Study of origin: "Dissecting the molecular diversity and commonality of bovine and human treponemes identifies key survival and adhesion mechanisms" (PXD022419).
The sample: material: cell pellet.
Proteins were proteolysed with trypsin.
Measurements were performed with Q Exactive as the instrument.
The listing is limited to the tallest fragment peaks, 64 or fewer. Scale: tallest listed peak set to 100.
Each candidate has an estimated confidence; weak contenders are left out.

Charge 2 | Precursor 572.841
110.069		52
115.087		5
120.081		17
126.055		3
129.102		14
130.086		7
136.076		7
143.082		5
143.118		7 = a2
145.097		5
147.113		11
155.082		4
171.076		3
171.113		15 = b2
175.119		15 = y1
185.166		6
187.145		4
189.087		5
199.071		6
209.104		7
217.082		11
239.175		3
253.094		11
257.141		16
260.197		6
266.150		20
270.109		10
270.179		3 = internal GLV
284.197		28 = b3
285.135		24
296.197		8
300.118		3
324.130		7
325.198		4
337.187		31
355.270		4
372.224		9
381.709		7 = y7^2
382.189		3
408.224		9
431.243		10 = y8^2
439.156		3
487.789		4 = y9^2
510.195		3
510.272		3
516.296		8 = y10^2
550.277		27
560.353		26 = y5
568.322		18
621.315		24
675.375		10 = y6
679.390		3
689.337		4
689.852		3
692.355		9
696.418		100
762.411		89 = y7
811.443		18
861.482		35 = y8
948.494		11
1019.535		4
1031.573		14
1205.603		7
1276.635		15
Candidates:
* LGLVSDASVKR: confident
Elemental formula: C49H89N15O16
Explained intensity: 30%
Cleavages seen: 7 of 10
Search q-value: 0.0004
Stretches of unproven order: A7-K10
Likely co-fragmented peptide: HFPPAAATDTAADAHDPARPGAK, 4+, precursor 572.03. Ions: y1 147.113, b2 285.135, y4 372.224, b3 382.189, b5 550.277, b6 621.315, b7 692.355, y7 696.418, y8 811.443, y10 1019.535, y12 1205.603, y13 1276.635